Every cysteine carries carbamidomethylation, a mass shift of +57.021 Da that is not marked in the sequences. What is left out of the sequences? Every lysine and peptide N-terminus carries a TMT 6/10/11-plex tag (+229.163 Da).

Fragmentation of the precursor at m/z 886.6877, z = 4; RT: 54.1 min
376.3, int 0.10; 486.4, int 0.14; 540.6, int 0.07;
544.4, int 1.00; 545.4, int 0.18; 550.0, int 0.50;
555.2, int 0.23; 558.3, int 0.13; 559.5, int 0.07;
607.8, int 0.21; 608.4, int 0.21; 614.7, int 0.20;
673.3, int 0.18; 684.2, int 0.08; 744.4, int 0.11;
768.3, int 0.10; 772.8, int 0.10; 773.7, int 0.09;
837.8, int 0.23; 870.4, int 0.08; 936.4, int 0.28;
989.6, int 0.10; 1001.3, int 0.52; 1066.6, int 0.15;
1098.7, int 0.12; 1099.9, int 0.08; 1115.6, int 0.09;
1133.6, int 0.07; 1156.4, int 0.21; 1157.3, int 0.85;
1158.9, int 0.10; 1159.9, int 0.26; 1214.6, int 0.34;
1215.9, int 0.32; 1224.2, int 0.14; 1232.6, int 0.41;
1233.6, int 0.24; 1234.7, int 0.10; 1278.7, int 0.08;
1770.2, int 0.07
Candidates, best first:
  TEVEETAGSVPAEELVEMDAEPQEAEPAK	90%
Modified residues: only the fixed ones
Formula: C145[13C]8H245N33[15N]2O58S
Mass error: -0.3 ppm
Cleavages seen: 12 of 28
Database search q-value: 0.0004
Protein match: A-kinase anchor protein 12 (AKAP12, Q02952)
Residues: 433-461
Peak identities:
y1: 376.3
y3: 544.4
y3 isotope: 545.4
y8++: 550.0
y4: 673.3
y5: 744.4
y12++: 772.8
b16++: 936.4
b7: 989.6
y7: 1001.3
y8: 1098.7
y8 isotope: 1099.9
b9-H2O: 1115.6
b9: 1133.6
y19++: 1156.4
b20++: 1158.9
b10-H2O or b21-H2O++: 1214.6
b10: 1232.6
b10 isotope: 1233.6

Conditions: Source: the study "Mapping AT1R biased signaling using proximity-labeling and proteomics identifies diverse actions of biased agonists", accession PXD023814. Origin (species): Homo sapiens. Enzyme used for proteolysis: trypsin. How were the ions fragmented? By CID. Low-resolution MS/MS; allow 0.5 m/z on fragment masses.